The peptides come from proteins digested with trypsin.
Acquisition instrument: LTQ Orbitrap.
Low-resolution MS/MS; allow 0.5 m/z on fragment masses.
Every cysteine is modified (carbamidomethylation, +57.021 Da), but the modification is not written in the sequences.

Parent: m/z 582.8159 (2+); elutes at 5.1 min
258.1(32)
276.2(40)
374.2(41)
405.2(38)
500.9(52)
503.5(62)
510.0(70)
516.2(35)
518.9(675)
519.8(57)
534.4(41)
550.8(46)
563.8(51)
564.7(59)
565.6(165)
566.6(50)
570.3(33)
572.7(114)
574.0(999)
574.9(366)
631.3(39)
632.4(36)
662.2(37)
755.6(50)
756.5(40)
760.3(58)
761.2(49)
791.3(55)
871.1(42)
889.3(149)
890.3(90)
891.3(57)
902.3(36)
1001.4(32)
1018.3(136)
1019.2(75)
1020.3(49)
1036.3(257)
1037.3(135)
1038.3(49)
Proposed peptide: KFEEKEVQK (0.99)
Modifications: none
Chemical formula: C52H85N13O17
Calculated mass: 1163.6186 Da
Mass error: -1.2 ppm
Backbone bonds with an ion: 7 of 8
Protein: Chaperone protein DnaK (dnaK, B2UBP3)
Neutral mass: 1163.617 Da
Labelled peaks:
258.1(32) [n/a]
276.2(40) [b2]
374.2(41) [y3]
405.2(38) [b3]
500.9(52) [n/a]
503.5(62) [n/a]
510.0(70) [n/a]
516.2(35) [b4-H2O]
518.9(675) [y8++]
519.8(57) [n/a]
534.4(41) [n/a]
550.8(46) [n/a]
563.8(51) [n/a]
564.7(59) [n/a]
565.6(165) [n/a]
566.6(50) [n/a]
570.3(33) [n/a]
572.7(114) [n/a]
574.0(999) [precursor-H2O++]
574.9(366) [n/a]
631.3(39) [y5]
632.4(36) [n/a]
662.2(37) [b5]
755.6(50) [n/a]
756.5(40) [n/a]
760.3(58) [y6]
761.2(49) [n/a]
791.3(55) [b6]
871.1(42) [n/a]
889.3(149) [y7]
890.3(90) [n/a]
891.3(57) [n/a]
902.3(36) [n/a]
1001.4(32) [b8-NH3]
1018.3(136) [b8]
1019.2(75) [b8 M+1]
1020.3(49) [n/a]
1036.3(257) [y8]
1037.3(135) [y8 M+1]
1038.3(49) [n/a]